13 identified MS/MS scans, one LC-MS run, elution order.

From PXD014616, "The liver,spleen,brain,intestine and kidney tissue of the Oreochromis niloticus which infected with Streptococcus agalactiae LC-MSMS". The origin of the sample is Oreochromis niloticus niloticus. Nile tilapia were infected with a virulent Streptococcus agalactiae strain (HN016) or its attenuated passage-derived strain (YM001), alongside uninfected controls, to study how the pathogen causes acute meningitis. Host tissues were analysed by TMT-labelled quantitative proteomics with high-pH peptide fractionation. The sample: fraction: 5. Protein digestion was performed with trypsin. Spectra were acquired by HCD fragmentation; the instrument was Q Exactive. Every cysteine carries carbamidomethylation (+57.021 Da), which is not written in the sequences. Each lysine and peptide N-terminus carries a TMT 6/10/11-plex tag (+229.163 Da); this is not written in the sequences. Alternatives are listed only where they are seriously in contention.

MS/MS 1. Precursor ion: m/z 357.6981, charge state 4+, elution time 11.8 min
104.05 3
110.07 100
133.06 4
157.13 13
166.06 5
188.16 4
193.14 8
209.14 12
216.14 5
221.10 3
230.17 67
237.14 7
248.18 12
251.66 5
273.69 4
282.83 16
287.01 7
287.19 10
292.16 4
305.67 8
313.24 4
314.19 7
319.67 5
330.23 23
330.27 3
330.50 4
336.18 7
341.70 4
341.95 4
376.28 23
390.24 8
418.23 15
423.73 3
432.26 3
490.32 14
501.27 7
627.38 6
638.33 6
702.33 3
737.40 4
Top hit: GMM[+15.9949]HVHNK (95%)
Mods: oxidation on M3 | Molecular formula: C55[13C]8H104N16[15N]2O15S2 | Calculated mass: 1426.7579 Da | Precursor error: +3.8 ppm | Species: Oreochromis niloticus
Identified fragments: 104.05: immonium M | 110.07: immonium H | 209.14: int. HV-CO | 230.17: intact tag | 237.14: int. HV | 287.19: b(1) | 314.19: y(3)^2 | 341.70: parent-CH4SO^4 | 341.95: parent-CH4SO^4 13C | 376.28: y(1) | 390.24: a(2) | 418.23: b(2) | 432.26: y(5)^2 | 490.32: y(2) | 501.27: b(3)-CH4SO | 627.38: y(3) | 638.33: b(4)-CH4SO | 702.33: b(4) | 737.40: b(5)-CH4SO

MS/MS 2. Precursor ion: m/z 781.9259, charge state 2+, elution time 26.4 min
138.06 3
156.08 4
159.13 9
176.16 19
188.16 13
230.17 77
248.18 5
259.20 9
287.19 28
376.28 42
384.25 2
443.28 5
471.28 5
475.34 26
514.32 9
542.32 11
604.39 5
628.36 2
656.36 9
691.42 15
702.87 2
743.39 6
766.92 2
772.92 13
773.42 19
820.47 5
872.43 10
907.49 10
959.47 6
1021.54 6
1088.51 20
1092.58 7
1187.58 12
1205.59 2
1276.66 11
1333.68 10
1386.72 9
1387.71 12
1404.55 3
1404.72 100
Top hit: GPSANSESEVK (99%)
Mods: only the fixed ones | Molecular formula: C60[13C]8H113N15[15N]2O24 | Calculated mass: 1561.8353 Da | Precursor error: +1.2 ppm | Species: Oreochromis niloticus
Identified fragments: 230.17: intact tag | 259.20: a(1) | 287.19: b(1) | 376.28: y(1) | 384.25: b(2) | 443.28: a(3) | 471.28: b(3) | 475.34: y(2) | 514.32: a(4) | 542.32: b(4) | 604.39: y(3) | 628.36: a(5) | 656.36: b(5) | 691.42: y(4) | 743.39: b(6) | 772.92: parent-H2O^2 | 773.42: parent-NH3^2 | 820.47: y(5) | 872.43: b(7) | 907.49: y(6) | 959.47: b(8) | 1021.54: y(7) | 1088.51: b(9) | 1092.58: y(8) | 1187.58: b(10) | 1276.66: y(10)

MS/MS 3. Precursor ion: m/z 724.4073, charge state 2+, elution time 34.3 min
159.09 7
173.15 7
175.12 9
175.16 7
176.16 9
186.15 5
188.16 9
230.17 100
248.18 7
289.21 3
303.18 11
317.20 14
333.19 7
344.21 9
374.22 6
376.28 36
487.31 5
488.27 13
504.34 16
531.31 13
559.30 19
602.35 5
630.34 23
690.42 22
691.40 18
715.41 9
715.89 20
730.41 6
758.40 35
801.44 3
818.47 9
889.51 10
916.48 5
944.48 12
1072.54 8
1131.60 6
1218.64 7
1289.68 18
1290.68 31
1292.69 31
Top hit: SGNAAQWQK (99%)
Mods: only the fixed ones | Molecular formula: C58[13C]8H104N16[15N]2O18 | Calculated mass: 1446.7985 Da | Precursor error: +1.1 ppm | Species: Oreochromis niloticus
Identified fragments: 159.09: immonium W | 230.17: intact tag | 289.21: a(1) | 317.20: b(1) | 374.22: b(2) | 376.28: y(1) | 487.31: y(2)-NH3 | 488.27: b(3) | 504.34: y(2) | 531.31: a(4) | 559.30: b(4) | 602.35: a(5) | 630.34: b(5) | 690.42: y(3) | 715.41: parent-H2O^2 | 715.89: parent-NH3^2 | 730.41: a(6) | 758.40: b(6) | 801.44: y(4)-NH3 | 818.47: y(4) | 889.51: y(5) | 944.48: b(7) | 1072.54: b(8)

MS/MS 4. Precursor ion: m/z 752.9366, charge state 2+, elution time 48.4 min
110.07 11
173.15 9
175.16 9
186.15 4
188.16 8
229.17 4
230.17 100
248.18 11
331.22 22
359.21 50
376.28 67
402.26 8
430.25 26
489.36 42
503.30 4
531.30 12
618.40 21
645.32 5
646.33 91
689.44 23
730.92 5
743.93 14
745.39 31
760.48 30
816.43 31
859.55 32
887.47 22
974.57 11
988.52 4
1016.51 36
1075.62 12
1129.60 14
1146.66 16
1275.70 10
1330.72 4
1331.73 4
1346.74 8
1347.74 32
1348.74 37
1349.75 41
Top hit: EATDVAAEIK (99%)
Mods: only the fixed ones | Molecular formula: C60[13C]8H115N13[15N]2O22 | Calculated mass: 1503.8550 Da | Precursor error: +2.4 ppm | Species: Oreochromis niloticus
Identified fragments: 230.17: intact tag | 331.22: a(1) | 359.21: b(1) | 376.28: y(1) | 402.26: a(2) | 430.25: b(2) | 489.36: y(2) | 503.30: a(3) | 531.30: b(3) | 618.40: y(3) | 646.33: b(4) | 689.44: y(4) | 743.93: parent-H2O^2 | 745.39: b(5) | 760.48: y(5) | 816.43: b(6) | 859.55: y(6) | 887.47: b(7) | 974.57: y(7) | 988.52: a(8) | 1016.51: b(8) | 1075.62: y(8) | 1129.60: b(9) | 1146.66: y(9)

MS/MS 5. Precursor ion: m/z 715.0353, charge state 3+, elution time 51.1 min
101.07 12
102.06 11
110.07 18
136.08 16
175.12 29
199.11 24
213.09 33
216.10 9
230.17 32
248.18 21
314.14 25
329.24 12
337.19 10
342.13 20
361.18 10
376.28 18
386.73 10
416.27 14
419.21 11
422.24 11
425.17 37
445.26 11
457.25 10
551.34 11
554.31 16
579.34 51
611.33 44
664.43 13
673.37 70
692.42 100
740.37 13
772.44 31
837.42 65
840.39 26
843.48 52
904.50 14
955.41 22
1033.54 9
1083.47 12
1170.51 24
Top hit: VSYIPDETATPEGPPAGGR (99%)
Mods: only the fixed ones | Molecular formula: C91[13C]4H148N23[15N]O32 | Calculated mass: 2142.0796 Da | Precursor error: +2.1 ppm | Species: Oreochromis niloticus
Identified fragments: 102.06: immonium E | 136.08: immonium Y | 175.12: y(1) | 199.11: int. TP | 213.09: int. PD | 230.17: intact tag | 329.24: b(1) | 342.13: int. PDE | 416.27: b(2) | 419.21: y(9)^2 | 457.25: y(5) | 551.34: a(3) | 554.31: y(6) | 579.34: b(3) | 611.33: y(7) | 664.43: a(4) | 692.42: b(4) | 740.37: y(8) | 837.42: y(9) | 904.50: b(6) | 1033.54: b(7)

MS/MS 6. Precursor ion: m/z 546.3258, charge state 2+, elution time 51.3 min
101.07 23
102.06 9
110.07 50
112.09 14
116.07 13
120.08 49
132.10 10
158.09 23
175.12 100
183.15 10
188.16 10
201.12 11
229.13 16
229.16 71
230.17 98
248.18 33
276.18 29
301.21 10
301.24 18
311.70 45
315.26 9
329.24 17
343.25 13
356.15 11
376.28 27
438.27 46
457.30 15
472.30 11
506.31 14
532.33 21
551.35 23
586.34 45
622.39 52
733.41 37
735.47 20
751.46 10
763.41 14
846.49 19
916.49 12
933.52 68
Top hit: VQEFLAR (99%)
Mods: only the fixed ones | Molecular formula: C47[13C]4H83N12[15N]O13 | Calculated mass: 1090.6338 Da | Precursor error: +3.0 ppm | Species: Oreochromis niloticus
Identified fragments: 101.07: immonium Q | 102.06: immonium E | 112.09: immonium R-NH3 | 120.08: immonium F | 158.09: y(1)-NH3 | 175.12: y(1) | 229.13: y(2)-NH3 | 230.17: intact tag | 301.24: a(1) | 329.24: b(1) | 457.30: b(2) | 506.31: y(4) | 586.34: b(3) | 733.41: b(4) | 763.41: y(6) | 846.49: b(5)

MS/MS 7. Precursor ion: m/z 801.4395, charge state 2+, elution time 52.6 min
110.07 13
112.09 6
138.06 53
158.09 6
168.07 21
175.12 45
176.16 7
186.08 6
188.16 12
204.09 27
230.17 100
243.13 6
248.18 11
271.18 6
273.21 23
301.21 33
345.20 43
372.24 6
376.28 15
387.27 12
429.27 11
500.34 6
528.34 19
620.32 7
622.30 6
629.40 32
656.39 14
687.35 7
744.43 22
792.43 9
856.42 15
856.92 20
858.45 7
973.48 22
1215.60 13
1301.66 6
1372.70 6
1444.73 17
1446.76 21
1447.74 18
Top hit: AAGVQSDDLEVLR (99%)
Mods: only the fixed ones | Molecular formula: C65[13C]4H117N18[15N]O24 | Calculated mass: 1600.8623 Da | Precursor error: +1.3 ppm | Species: Oreochromis niloticus
Identified fragments: 112.09: immonium R-NH3 | 158.09: y(1)-NH3 | 175.12: y(1) | 230.17: intact tag | 271.18: y(2)-NH3 | 273.21: a(1) | 301.21: b(1) | 372.24: b(2) | 387.27: y(3) | 429.27: b(3) | 500.34: a(4) | 528.34: b(4) | 629.40: y(5) | 656.39: b(5) | 744.43: y(6) | 792.43: parent-H2O^2 | 858.45: b(7) | 973.48: b(8) | 1215.60: b(10) | 1301.66: y(12)

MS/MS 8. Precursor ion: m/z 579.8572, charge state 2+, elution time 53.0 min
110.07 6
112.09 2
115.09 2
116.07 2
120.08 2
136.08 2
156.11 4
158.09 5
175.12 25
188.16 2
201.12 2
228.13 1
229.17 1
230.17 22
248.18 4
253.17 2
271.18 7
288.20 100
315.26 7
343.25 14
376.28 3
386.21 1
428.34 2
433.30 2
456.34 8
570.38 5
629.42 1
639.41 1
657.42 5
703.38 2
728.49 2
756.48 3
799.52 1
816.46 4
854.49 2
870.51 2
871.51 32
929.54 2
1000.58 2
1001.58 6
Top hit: LINSVDIR (99%)
Mods: only the fixed ones | Molecular formula: C48[13C]4H92N13[15N]O15 | Calculated mass: 1157.6971 Da | Precursor error: +2.4 ppm | Species: Oreochromis niloticus
Identified fragments: 112.09: immonium R-NH3 | 158.09: y(1)-NH3 | 175.12: y(1) | 228.13: int. IN | 230.17: intact tag | 271.18: y(2)-NH3 | 288.20: y(2) | 315.26: a(1) | 343.25: b(1) | 386.21: y(3)-NH3 | 428.34: a(2) | 456.34: b(2) | 570.38: b(3) | 629.42: a(4) | 639.41: b(4)-H2O | 657.42: b(4) | 703.38: y(6) | 728.49: a(5) | 756.48: b(5) | 816.46: y(7) | 854.49: b(6)-NH3 | 871.51: b(6)

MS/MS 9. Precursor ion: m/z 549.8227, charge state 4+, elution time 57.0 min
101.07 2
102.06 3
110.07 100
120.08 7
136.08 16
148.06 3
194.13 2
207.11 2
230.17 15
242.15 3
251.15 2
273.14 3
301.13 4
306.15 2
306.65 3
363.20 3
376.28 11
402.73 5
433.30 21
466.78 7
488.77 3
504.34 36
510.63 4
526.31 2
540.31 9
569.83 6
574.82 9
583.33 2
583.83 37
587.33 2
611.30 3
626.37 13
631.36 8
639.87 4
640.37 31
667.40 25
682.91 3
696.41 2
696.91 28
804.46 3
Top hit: DKTEFSILHYAGK (99%)
Mods: only the fixed ones | Molecular formula: C93[13C]12H165N20[15N]3O27 | Calculated mass: 2195.2559 Da | Precursor error: +2.6 ppm | Species: Oreochromis niloticus
Identified fragments: 102.06: immonium E | 110.07: immonium H | 120.08: immonium F | 136.08: immonium Y | 230.17: intact tag | 251.15: int. LH | 273.14: int. HY-CO | 301.13: int. HY | 376.28: y(1) | 402.73: y(5)^2 | 433.30: y(2) | 466.78: b(4)^2 | 504.34: y(3) | 510.63: b(9)^3 | 540.31: b(5)^2 | 574.82: b(6)-H2O^2 | 583.83: b(6)^2 | 631.36: b(7)-H2O^2 | 640.37: b(7)^2 | 667.40: y(4) | 696.91: b(8)^2 | 804.46: y(5)

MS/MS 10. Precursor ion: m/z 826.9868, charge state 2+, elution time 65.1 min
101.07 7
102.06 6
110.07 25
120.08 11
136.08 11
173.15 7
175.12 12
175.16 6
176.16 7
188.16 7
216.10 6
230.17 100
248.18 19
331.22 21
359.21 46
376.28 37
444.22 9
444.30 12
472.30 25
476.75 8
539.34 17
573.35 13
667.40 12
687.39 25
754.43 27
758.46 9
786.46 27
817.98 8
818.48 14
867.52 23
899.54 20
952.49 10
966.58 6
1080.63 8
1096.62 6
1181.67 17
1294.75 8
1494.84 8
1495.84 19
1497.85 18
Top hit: EITNVISQYK (99%)
Mods: only the fixed ones | Molecular formula: C69[13C]8H127N15[15N]2O22 | Calculated mass: 1651.9551 Da | Precursor error: +2.4 ppm | Species: Oreochromis niloticus
Identified fragments: 101.07: immonium Q | 102.06: immonium E | 136.08: immonium Y | 216.10: int. TN | 230.17: intact tag | 331.22: a(1) | 359.21: b(1) | 376.28: y(1) | 444.30: a(2) | 472.30: b(2) | 539.34: y(2) | 573.35: b(3) | 667.40: y(3) | 687.39: b(4) | 754.43: y(4) | 758.46: a(5) | 786.46: b(5) | 817.98: parent-H2O^2 | 818.48: parent-NH3^2 | 867.52: y(5) | 899.54: b(6) | 966.58: y(6) | 1080.63: y(7) | 1096.62: b(8)-H2O | 1181.67: y(8) | 1294.75: y(9)

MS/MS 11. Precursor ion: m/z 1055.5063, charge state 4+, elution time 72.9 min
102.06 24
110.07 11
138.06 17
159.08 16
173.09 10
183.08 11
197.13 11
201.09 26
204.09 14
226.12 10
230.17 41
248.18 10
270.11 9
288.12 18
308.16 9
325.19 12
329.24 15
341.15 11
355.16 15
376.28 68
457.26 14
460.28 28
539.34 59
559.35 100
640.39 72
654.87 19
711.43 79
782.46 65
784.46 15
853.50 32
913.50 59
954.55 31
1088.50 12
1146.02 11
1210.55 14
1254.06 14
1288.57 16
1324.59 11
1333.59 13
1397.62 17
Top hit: VMVPQEPLNAENEHDENDESSAEASAELTAAATYK (99%)
Mods: only the fixed ones | Molecular formula: C172[13C]8H282N44[15N]2O68S | Calculated mass: 4217.9952 Da | Precursor error: +0.2 ppm | Species: Oreochromis niloticus
Identified fragments: 102.06: immonium E | 110.07: immonium H | 159.08: int. SA | 173.09: int. TA | 183.08: int. AE-H2O | 197.13: int. VP | 201.09: int. AE | 226.12: int. PQ | 230.17: intact tag | 270.11: int. SAE-H2O | 288.12: int. SAE | 325.19: int. VPQ | 329.24: b(1) | 355.16: int. PQE | 376.28: y(1) | 460.28: b(2) | 539.34: y(2) | 559.35: b(3) | 640.39: y(3) | 711.43: y(4) | 782.46: y(5) | 784.46: b(5) | 853.50: y(6) | 913.50: b(6) | 954.55: y(7) | 1088.50: b(17)^2 | 1146.02: b(18)^2 | 1210.55: b(19)^2 | 1254.06: b(20)^2 | 1288.57: b(21)-H2O^2 | 1324.59: b(22)-NH3^2 | 1397.62: b(23)^2

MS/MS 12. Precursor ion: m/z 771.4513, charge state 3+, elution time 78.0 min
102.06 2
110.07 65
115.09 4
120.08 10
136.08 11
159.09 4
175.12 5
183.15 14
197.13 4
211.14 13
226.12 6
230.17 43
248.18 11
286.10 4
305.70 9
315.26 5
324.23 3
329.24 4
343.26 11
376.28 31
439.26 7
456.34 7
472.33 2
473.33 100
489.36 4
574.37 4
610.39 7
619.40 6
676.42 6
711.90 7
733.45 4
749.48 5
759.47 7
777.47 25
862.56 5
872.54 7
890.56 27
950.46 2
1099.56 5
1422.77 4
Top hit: LLYGTIPLLDSDTAHPK (99%)
Mods: only the fixed ones | Molecular formula: C101[13C]8H176N22[15N]2O30 | Calculated mass: 2311.3193 Da | Precursor error: +5.5 ppm | Species: Oreochromis niloticus
Identified fragments: 110.07: immonium H | 136.08: immonium Y | 183.15: int. IP-CO | 211.14: int. IP | 230.17: intact tag | 305.70: y(3)^2 | 315.26: a(1) | 324.23: int. IPL | 343.26: b(1) | 376.28: y(1) | 439.26: int. PLLD | 456.34: b(2) | 473.33: y(2) | 610.39: y(3) | 619.40: b(3) | 676.42: b(4) | 711.90: y(11)^2 | 749.48: a(5) | 759.47: b(5)-H2O | 777.47: b(5) | 862.56: a(6) | 872.54: b(6)-H2O | 890.56: b(6) | 1099.56: y(8) | 1422.77: y(11)

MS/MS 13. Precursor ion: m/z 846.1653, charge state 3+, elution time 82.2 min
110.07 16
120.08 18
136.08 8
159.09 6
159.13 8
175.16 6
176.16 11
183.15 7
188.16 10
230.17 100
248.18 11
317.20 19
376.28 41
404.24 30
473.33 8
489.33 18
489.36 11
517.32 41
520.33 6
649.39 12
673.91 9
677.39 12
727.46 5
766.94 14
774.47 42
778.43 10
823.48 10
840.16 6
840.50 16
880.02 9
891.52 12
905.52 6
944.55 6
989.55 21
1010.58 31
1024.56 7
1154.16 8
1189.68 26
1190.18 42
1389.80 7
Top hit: SSLPLFDKGELLECIK (99%)
Mods: only the fixed ones | Molecular formula: C107[13C]12H197N22[15N]3O32S | Calculated mass: 2535.4591 Da | Precursor error: +5.9 ppm | Species: Oreochromis niloticus
Identified fragments: 120.08: immonium F | 230.17: intact tag | 317.20: b(1) | 376.28: y(1) | 404.24: b(2) | 489.33: a(3) | 489.36: y(2) | 517.32: b(3) | 649.39: y(3) | 673.91: b(8)^2 | 677.39: int. FDKG | 727.46: b(5) | 766.94: b(10)^2 | 774.47: y(9)^2 | 778.43: y(4) | 823.48: b(11)^2 | 840.16: parent-H2O^3 | 840.50: parent-NH3^3 | 880.02: b(12)^2 | 891.52: y(5) | 905.52: y(11)^2 | 944.55: b(13)^2 | 989.55: b(7) | 1010.58: y(13)^2 | 1024.56: b(14)^2